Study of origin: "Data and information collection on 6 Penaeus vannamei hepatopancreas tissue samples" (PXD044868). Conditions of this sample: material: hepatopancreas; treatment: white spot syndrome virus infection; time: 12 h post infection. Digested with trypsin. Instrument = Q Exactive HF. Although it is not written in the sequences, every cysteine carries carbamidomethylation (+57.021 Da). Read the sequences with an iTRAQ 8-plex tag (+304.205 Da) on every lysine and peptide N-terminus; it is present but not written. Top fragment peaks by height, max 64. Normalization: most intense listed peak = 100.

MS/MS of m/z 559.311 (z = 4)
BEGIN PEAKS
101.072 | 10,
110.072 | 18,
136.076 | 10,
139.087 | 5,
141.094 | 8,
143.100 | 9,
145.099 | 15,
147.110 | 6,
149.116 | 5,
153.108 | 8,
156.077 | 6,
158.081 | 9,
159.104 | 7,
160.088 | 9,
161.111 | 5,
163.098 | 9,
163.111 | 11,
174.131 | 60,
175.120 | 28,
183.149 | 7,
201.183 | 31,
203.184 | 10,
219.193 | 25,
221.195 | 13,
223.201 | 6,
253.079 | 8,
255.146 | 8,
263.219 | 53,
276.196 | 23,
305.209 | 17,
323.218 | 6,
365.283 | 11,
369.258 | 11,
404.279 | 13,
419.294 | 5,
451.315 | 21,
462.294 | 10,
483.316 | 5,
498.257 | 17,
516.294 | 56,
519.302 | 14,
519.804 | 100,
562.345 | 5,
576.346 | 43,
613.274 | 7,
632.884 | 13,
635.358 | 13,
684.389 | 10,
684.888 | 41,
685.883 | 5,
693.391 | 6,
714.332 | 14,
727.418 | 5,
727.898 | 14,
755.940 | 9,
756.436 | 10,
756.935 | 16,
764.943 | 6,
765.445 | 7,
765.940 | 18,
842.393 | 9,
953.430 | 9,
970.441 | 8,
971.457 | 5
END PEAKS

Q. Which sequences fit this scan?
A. KGEDLIQQTDWHR
Probability: 99%

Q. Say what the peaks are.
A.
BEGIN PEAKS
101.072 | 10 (immonium Q),
110.072 | 18 (immonium H),
136.076 | 10 (none),
139.087 | 5 (none),
141.094 | 8 (none),
143.100 | 9 (none),
145.099 | 15 (none),
147.110 | 6 (none),
149.116 | 5 (none),
153.108 | 8 (none),
156.077 | 6 (none),
158.081 | 9 (none),
159.104 | 7 (none),
160.088 | 9 (none),
161.111 | 5 (none),
163.098 | 9 (none),
163.111 | 11 (none),
174.131 | 60 (none),
175.120 | 28 (y1+),
183.149 | 7 (none),
201.183 | 31 (none),
203.184 | 10 (none),
219.193 | 25 (none),
221.195 | 13 (none),
223.201 | 6 (none),
253.079 | 8 (none),
255.146 | 8 (none),
263.219 | 53 (none),
276.196 | 23 (none),
305.209 | 17 (none),
323.218 | 6 (none),
365.283 | 11 (none),
369.258 | 11 (b1++),
404.279 | 13 (none),
419.294 | 5 (none),
451.315 | 21 (none),
462.294 | 10 (b3++),
483.316 | 5 (none),
498.257 | 17 (y3+),
516.294 | 56 (none),
519.302 | 14 (none),
519.804 | 100 (b4++),
562.345 | 5 (none),
576.346 | 43 (b5++),
613.274 | 7 (y4+),
632.884 | 13 (b6++),
635.358 | 13 (none),
684.389 | 10 (none),
684.888 | 41 (none),
685.883 | 5 (none),
693.391 | 6 (none),
714.332 | 14 (y5+),
727.418 | 5 (none),
727.898 | 14 (none),
755.940 | 9 (none),
756.436 | 10 (none),
756.935 | 16 (none),
764.943 | 6 (none),
765.445 | 7 (none),
765.940 | 18 (none),
842.393 | 9 (y6+),
953.430 | 9 (y7-NH3+),
970.441 | 8 (y7+),
971.457 | 5 (none)
END PEAKS

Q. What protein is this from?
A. Putative single-stranded DNA-binding protein, mitochondrial (C7M84_012726, A0A3R7LZV7), residues 82 to 94.

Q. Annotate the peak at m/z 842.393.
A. m/z 842.393 represents y6+, namely the last 6 residues (QTDWHR), charge 1+.

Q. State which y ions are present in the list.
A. y1, y3, y4, y5, y6 and y7.

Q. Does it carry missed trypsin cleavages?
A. 1, after K1.